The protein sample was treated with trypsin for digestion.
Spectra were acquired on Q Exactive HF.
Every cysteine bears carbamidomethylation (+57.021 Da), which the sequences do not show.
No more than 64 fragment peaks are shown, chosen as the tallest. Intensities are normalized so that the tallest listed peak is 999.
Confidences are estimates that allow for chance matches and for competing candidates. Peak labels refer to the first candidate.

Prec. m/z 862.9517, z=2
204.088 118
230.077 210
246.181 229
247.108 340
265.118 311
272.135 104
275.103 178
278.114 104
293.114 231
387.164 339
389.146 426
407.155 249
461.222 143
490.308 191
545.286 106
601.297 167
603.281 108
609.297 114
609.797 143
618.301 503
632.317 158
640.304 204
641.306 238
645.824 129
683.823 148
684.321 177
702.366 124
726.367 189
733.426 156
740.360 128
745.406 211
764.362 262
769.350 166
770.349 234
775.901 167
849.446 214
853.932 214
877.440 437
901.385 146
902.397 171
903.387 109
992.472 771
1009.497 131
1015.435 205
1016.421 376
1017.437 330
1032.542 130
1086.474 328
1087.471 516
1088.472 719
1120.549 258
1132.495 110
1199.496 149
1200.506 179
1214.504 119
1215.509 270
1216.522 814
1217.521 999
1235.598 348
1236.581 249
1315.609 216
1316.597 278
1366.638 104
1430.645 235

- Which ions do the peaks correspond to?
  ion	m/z
y2	246.18
y4	490.31
y6	733.43
b2	272.14
b3	387.16
b5	601.30
b6	764.36
b7	877.44
b8	992.47
b10	1235.60
b10^2	618.30
b11	1366.64
b11^2	683.82
b12^2	740.36
y13-H2O^2	775.90
b10-H2O^2	609.30
b10-NH3^2	609.80
a7	849.45
parent-H2O^2	853.93
b11^2 isotope	684.32

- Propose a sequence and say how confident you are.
  RDDLTYLDKDMLVK - near certain, 99%

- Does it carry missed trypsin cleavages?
  2, C-terminal to R1 and K9.

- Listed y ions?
  y2, y4 and y6.

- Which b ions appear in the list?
  b2, b3, b5, b6, b7, b8, b10, b11 and b12.